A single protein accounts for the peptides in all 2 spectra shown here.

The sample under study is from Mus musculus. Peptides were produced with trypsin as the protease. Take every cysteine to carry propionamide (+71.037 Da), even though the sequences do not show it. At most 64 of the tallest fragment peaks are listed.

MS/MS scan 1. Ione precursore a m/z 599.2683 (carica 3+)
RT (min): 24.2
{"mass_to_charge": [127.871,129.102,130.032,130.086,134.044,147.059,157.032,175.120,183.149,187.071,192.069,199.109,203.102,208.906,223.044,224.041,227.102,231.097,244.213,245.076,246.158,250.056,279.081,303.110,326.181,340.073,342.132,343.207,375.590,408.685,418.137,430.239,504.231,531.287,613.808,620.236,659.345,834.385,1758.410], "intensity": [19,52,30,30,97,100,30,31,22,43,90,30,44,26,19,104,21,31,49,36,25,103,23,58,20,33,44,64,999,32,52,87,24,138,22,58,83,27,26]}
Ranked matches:
1. TTCQDITECQTSPAR, probability 99%
Assigned peaks: {"y1+": 175.12, "b2+": 203.10, "y2+": 246.16, "y3-NH3+": 326.18, "y3+": 343.21, "y7-NH3++": 408.69, "CQD internal": 418.14, "y4+": 430.24, "y5+": 531.29, "b5+": 620.24, "y6+": 659.35}

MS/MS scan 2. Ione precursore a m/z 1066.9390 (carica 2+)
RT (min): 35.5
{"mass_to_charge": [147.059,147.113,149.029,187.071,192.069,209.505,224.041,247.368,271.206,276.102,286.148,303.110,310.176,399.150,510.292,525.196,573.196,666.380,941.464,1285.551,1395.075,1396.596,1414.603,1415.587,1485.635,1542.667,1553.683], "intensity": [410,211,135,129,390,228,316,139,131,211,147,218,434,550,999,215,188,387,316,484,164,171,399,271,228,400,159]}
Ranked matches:
1. EGETCGAEDNDTCGVSLYK, probability 99%
Assigned peaks: {"y1+": 147.11, "b2+": 187.07, "TC internal": 276.10, "CGA internal": 303.11, "y2+": 310.18, "b4-H2O+": 399.15, "y4+": 510.29, "b5-H2O+": 573.20, "y6+": 666.38, "y8+": 941.46, "y11+": 1285.55, "y12-H2O+": 1396.60, "y12+": 1414.60, "y13+": 1485.64, "y14+": 1542.67}

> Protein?
Fibulin-2 (Fbln2, P37889).

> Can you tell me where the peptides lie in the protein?
EGETCGAEDNDTCGVSLYK (488-506), TTCQDITECQTSPAR (1108-1122).

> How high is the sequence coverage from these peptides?
Coverage 3% (34/1221 residues).